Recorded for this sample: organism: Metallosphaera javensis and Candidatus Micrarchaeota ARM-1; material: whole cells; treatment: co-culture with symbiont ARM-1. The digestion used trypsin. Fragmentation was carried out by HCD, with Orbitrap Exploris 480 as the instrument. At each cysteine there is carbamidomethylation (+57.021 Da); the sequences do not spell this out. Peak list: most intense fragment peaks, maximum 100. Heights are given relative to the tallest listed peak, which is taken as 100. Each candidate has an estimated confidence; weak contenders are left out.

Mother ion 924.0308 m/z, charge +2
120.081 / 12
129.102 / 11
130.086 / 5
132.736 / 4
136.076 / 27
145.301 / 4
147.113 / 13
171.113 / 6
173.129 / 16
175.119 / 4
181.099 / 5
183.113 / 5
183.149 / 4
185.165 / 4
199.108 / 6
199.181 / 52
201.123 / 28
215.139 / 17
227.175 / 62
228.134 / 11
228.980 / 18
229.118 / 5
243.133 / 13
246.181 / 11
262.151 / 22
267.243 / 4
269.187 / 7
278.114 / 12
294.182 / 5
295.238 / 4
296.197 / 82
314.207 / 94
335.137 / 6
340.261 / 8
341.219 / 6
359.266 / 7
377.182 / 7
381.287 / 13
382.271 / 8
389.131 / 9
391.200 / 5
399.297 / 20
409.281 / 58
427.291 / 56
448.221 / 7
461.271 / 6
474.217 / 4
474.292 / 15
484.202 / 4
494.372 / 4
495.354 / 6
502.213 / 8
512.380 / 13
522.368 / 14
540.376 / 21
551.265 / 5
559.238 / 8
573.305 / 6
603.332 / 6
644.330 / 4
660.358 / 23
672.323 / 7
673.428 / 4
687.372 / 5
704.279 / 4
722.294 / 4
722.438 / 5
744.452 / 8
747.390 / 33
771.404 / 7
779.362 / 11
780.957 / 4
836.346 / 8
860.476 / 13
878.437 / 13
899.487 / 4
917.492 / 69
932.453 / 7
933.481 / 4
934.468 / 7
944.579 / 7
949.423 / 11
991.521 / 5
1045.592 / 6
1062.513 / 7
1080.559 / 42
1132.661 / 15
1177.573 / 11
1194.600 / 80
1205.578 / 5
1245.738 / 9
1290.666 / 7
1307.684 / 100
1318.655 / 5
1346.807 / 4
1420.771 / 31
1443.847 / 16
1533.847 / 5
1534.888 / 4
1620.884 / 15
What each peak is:
  147.113 y1 +K
  246.181 y2 +V
  359.266 y3 +I
  474.292 y4 +D
  603.332 y5 +E
  660.358 y6 +G
  747.390 y7 +S
  860.476 y8 +L
  917.492 y9 +G
  1080.559 y10 +Y
  1194.600 y11 +N
  1307.684 y12 +I
  1420.771 y13 +I
  1533.847 y14 +L
  1620.884 y15 +S
  227.175 b2 +LL
  314.207 b3 +S
  427.291 b4 +L
  540.376 b5 +I
  129.102 y1-H2O
  130.086 y1-NH3
  899.487 y9-H2O
  1177.573 y11-NH3
  1290.666 y12-NH3
  296.197 b3-H2O
  409.281 b4-H2O
  522.368 b5-H2O
  199.181 a2
  399.297 a4
  512.380 a5
  171.113 internal-GL
  173.129 internal-LS-CO
  183.113 internal-LS-H2O
  201.123 internal-LS
  228.134 internal-IN
  229.118 internal-DI
  278.114 internal-NY
  335.137 internal-NYG
  340.261 internal-LII
  341.219 internal-IIN
  389.131 internal-SGED
  391.200 internal-INY
  448.221 internal-INYG
  136.076 immonium Y
Best match: LLSLIINYGLSGEDIVK - 99%
PTMs: none
Molecular formula: C85H143N19O26
Calculated mass: 1846.0452 Da
Precursor mass error: +1.0 ppm
Explained intensity: 73%
Precursor neutral mass: 1846.047 Da